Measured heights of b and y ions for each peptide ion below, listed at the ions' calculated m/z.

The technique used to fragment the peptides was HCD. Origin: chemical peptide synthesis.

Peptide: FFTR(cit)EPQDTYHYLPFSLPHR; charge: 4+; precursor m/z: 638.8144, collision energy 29
"175.119","8" y1
"205.119","24" y3++
"261.661","5" y4++
"295.144","19" b2
"305.177","3" y5++
"312.178","6" y2
"396.192","6" b3
"409.231","100" y3
"427.238","18" y7++
"522.315","10" y4
"553.277","2" b4
"609.347","29" y5
"624.313","19" y15+++
"633.841","3" y10++
"667.327","2" y16+++
"682.320","4" b5
"712.318","2" b11++
"747.693","2" b18+++
"753.371","3" y18+++
"756.415","8" y6
"765.896","3" y12++
"793.849","5" b12++
"823.410","7" y13++
"850.391","9" b13++
"853.468","38" y7
"887.439","2" y14++
"935.965","36" y15++
"966.552","5" y8
"972.452","2" b15++
"1000.487","11" y16++

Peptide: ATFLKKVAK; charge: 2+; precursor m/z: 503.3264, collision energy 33
"147.113","50" y1
"173.092","43" b2
"218.150","41" y2
"287.208","2" y5++
"317.218","27" y3
"320.160","20" b3
"343.750","11" y6++
"394.755","3" b7++
"417.284","100" y7++
"430.274","4" b8++
"433.245","13" b4
"445.313","51" y4
"467.808","73" y8++
"561.340","4" b5
"573.408","88" y5
"686.492","75" y6
"689.434","12" b6
"788.503","21" b7
"833.561","57" y7
"859.540","18" b8
"934.608","5" y8

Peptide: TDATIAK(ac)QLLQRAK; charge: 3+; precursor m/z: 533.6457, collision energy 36
"147.113","65" y1
"217.082","100" b2
"288.119","18" b3
"502.310","51" y4
"513.825","42" y8++
"549.343","60" y9++
"605.885","38" y10++
"615.394","71" y5
"656.409","33" y11++
"691.928","33" y12++
"728.478","81" y6
"749.441","34" y13++
"856.536","90" y7
"1026.642","58" y8
"1097.679","70" y9
"1210.763","11" y10

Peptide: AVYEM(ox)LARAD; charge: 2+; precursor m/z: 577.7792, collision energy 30
"134.045","4" y1
"171.113","50" b2
"205.082","8" y2
"334.176","16" b3
"346.673","10" y6++
"361.183","34" y3
"411.195","10" y7++
"432.220","51" y4
"463.219","12" b4
"475.742","7" b8++
"492.726","68" y8++
"545.304","61" y5
"692.340","86" y6
"794.375","5" b7
"821.382","72" y7
"950.476","5" b8
"984.445","100" y8

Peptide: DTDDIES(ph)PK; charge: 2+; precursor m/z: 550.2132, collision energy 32
"147.113","20" y1
"217.082","60" b2
"244.166","40" y2
"332.109","16" b3
"411.164","20" y3
"447.136","20" b4
"540.207","18" y4
"653.291","31" y5
"768.318","52" y6
"883.344","100" y7

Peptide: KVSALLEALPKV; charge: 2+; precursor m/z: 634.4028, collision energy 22
"228.171","24" b2
"246.181","8" y2
"315.203","4" b3
"343.234","100" y3
"386.240","4" b4
"406.747","2" b8++
"456.318","12" y4
"463.289","3" b9++
"499.324","13" b5
"511.816","3" b10++
"527.355","16" y5
"570.355","2" y11++
"575.863","18" b11++
"612.408","16" b6
"656.398","15" y6
"741.451","13" b7
"769.482","14" y7
"812.488","15" b8
"882.566","8" y8
"925.572","97" b9
"953.603","6" y9
"1022.624","5" b10
"1040.635","59" y10
"1139.703","31" y11

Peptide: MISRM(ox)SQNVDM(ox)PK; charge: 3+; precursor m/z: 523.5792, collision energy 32
"147.113","4" y1
"244.166","37" y2
"245.132","20" b2
"303.152","1" y5++
"318.154","1" b5++
"361.670","2" b6++
"391.201","17" y3
"425.699","1" b7++
"482.721","3" b8++
"488.265","2" b4
"506.228","24" y4
"605.296","15" y5
"619.287","3" y10++
"635.300","2" b5
"662.803","100" y11++
"719.339","65" y6
"722.332","5" b6
"847.398","2" y7
"850.391","3" b7
"964.434","3" b8
"1081.465","5" y9